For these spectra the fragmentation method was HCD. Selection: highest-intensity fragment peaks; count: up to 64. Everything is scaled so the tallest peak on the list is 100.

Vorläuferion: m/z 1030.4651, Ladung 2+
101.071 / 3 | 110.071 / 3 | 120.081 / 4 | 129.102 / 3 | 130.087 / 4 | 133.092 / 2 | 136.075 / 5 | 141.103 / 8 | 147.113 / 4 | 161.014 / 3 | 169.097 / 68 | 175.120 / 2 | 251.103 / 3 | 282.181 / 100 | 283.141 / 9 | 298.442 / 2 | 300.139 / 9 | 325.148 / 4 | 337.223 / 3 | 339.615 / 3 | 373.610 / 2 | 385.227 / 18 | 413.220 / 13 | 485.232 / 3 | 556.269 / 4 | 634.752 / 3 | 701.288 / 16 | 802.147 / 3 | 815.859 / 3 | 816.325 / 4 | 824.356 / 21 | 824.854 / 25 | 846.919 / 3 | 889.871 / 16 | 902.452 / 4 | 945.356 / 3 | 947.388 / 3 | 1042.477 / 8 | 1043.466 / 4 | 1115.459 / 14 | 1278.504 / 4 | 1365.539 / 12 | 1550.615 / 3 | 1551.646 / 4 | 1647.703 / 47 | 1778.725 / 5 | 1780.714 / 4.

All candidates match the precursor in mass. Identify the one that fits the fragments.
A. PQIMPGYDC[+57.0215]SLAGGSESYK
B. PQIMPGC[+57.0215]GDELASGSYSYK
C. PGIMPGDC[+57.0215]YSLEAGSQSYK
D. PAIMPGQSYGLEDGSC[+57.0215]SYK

Answer: D (PAIMPGQSYGLEDGSC[+57.0215]SYK).

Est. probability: 99%
What each peak is:
ion	m/z
y1 +K	147.113
y6	701.288
y7 +D	816.325
y8 +E	945.356
y10 +GL	1115.459
y12 +SY	1365.539
y14 +GQ	1550.615
y15 +P	1647.703
y15 2+	824.356
y16 +M	1778.725
y16 2+	889.871
b2 +PA	169.097
b3 +I	282.181
b4 +M	413.220
y1-H2O	129.102
y1-NH3	130.087
a2	141.103
a4	385.227
internal SY	251.103
internal PGQ	283.141
immonium Q	101.071
immonium Y	136.075
y15 2+ isotope	824.854